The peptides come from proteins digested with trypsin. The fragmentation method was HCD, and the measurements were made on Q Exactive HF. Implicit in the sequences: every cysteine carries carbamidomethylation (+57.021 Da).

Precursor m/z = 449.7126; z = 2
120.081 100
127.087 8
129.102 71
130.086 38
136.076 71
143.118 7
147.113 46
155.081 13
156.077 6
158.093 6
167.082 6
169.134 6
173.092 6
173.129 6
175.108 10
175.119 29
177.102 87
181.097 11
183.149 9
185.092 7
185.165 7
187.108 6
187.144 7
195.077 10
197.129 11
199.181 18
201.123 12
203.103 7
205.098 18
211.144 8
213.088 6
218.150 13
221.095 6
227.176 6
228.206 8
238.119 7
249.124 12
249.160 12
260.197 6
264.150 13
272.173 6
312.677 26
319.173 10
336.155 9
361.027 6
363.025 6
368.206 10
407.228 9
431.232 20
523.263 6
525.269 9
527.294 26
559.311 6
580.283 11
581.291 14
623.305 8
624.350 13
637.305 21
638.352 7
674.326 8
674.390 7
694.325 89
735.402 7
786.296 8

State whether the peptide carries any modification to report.
No, none.

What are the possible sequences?
GFGGGGFGSR, firm

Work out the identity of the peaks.
120.08 = imm. F | 158.09 = y1-NH3 | 175.12 = y1 | 177.10 = a2 | 205.10 = b2 | 319.17 = y3 | 523.26 = y5 | 580.28 = y6 | 637.31 = y7 | 694.33 = y8

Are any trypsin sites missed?
Zero missed sites.

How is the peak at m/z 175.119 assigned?
m/z 175.119 = y1; the last residue (R), charge 1+.

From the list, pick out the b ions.
b2.

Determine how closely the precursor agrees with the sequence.
The error is +1.5 ppm relative to the theoretical m/z of 449.7119.